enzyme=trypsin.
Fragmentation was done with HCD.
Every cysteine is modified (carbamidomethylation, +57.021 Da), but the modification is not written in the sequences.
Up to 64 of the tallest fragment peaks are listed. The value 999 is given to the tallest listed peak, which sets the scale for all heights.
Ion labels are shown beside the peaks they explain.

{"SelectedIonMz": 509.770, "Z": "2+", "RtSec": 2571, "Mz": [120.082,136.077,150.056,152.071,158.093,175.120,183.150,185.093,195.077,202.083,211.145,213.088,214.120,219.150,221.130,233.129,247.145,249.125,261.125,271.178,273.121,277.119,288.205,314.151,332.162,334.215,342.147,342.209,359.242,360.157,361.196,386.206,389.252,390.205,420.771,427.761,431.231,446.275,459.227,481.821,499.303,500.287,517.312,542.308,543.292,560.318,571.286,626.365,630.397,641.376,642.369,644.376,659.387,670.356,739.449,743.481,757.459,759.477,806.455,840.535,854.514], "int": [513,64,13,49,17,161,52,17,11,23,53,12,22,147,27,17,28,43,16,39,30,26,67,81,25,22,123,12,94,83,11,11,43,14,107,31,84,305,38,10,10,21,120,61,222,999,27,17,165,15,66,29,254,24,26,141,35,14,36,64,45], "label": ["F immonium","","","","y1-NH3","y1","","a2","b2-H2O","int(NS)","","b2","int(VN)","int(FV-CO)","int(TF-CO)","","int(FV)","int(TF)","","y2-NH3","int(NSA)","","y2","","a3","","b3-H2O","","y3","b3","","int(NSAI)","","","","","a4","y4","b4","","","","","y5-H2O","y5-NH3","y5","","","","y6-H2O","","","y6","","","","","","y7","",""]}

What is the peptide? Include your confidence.
(-17.03)-QTFVNSAIR - high, 90%

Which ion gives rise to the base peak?
The signal at m/z 560.318 is annotated y5: the last 5 residues (NSAIR), charge 1+.

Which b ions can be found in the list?
b2, b3 and b4.

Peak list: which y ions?
y1, y2, y3, y4, y5, y6 and y7.

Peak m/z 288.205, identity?
The signal at m/z 288.205 is annotated y2: the last 2 residues (IR), charge 1+.